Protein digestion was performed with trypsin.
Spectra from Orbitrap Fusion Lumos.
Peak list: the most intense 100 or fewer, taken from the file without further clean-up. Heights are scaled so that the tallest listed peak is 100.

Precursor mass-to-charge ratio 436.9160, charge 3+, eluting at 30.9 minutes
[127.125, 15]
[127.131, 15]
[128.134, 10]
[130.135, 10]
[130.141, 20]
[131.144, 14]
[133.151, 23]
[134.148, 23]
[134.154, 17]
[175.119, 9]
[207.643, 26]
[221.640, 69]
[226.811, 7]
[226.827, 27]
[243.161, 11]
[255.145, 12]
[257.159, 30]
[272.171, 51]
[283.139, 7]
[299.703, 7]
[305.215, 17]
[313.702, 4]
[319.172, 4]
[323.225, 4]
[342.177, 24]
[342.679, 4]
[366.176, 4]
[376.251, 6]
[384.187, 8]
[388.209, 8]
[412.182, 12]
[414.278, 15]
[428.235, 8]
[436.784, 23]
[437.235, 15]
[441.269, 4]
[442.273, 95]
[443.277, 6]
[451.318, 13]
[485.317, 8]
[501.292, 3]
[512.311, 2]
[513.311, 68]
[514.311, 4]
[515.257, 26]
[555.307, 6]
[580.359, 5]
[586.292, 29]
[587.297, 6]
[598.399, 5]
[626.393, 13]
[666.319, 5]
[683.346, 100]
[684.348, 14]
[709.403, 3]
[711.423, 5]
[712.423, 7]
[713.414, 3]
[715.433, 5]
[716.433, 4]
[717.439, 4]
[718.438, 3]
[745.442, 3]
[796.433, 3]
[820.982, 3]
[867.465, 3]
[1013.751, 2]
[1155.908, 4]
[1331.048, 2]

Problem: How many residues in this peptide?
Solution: The peptide is 9 residues long.

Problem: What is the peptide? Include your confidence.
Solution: [TMTpro]-HALPANEPR [99%]

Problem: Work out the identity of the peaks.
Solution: 175.119 is y1, 272.171 is y2, 515.257 is y4, 586.292 is y5, 683.346 is y6, 342.177 is y6 2+, 796.433 is y7, 867.465 is y8, 442.273 is b1, 221.640 is b1 2+, 513.311 is b2, 257.159 is b2 2+, 626.393 is b3, 313.702 is b3 2+, 255.145 is y2-NH3, 384.187 is y3-NH3, 666.319 is y6-NH3, 414.278 is a1, 485.317 is a2, 598.399 is a3, 283.139 is internal PAN, 412.182 is internal PANE, 305.215 is whole tag, 127.125 is tag reporter, 127.131 is tag reporter, 128.134 is tag reporter, 130.135 is tag reporter, 130.141 is tag reporter, 131.144 is tag reporter, 133.151 is tag reporter, 134.148 is tag reporter, 134.154 is tag reporter, 342.679 is y6 2+ isotope, 443.277 is b1 isotope, 514.311 is b2 isotope, 587.297 is y5 isotope, 684.348 is y6 isotope

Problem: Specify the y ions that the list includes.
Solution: y1, y2, y4, y5, y6, y7 and y8.

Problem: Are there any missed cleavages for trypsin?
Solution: None present.

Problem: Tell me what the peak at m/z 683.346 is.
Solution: Ion: y6. m/z: 683.346. Corresponds to the last 6 residues (PANEPR), charge 1+.

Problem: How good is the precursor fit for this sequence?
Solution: From the calculated m/z, 436.9163, an error of -0.7 ppm follows.